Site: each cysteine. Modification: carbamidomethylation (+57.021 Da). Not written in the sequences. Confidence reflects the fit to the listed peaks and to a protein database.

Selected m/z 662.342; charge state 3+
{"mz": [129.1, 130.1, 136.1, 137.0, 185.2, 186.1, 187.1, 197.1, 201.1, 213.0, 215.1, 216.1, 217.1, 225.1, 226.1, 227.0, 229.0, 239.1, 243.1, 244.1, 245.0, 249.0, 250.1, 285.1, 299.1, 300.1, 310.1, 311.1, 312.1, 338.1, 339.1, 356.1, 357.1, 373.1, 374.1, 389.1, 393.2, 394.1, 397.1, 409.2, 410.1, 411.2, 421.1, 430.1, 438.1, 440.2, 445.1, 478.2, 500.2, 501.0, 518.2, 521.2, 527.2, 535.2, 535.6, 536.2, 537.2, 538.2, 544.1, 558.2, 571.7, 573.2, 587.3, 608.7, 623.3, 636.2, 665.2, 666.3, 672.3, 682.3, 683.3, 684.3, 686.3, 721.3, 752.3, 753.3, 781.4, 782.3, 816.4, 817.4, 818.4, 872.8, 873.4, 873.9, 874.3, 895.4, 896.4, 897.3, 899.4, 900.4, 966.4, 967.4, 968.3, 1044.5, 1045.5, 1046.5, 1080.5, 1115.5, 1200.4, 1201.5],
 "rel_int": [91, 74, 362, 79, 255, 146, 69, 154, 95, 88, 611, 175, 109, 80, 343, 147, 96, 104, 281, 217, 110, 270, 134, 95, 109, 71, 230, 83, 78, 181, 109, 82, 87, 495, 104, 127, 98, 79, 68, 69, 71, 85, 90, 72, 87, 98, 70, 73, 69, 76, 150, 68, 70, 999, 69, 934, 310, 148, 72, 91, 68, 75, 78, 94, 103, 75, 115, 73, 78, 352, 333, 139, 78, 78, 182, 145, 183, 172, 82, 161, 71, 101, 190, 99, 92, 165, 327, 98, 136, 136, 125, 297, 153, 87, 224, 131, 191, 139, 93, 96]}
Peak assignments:
y3 +PEK: 373.1
y5 +EY: 665.2
y6 +S: 752.3
y7 +F: 899.4
y10 +TSI: 1200.4
y12(2+) +KL: 721.3
b2 +VL: 213.0
b4(2+) +SE: 215.1
b6 +DK: 672.3
b7(2+) +L: 393.2
y1-H2O: 129.1
y3-NH3: 356.1
y4-H2O: 518.2
b4-H2O: 411.2
b9-H2O(2+): 478.2
a2: 185.2
imm(Y): 136.1
y3 13C: 374.1
Proposed peptide: VLSEDKLTSIFSEYPEK
Match confidence: 99%
Mods: none
Formula: C90H141N19O31
Intensity explained: 20%
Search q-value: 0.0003
Precursor neutral mass: 1984.004 Da
Residues whose order the peaks leave open: V1-L2, S3-E4, T8-I10, E13-Y14, P15-K17

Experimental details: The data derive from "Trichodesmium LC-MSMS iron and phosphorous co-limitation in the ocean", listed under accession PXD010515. The biological material was derived from Trichodesmium erythraeum IMS101. The enzyme used for digestion was trypsin. What were the spectra measured on? Orbitrap Fusion. Fragment tolerance: 0.5 m/z.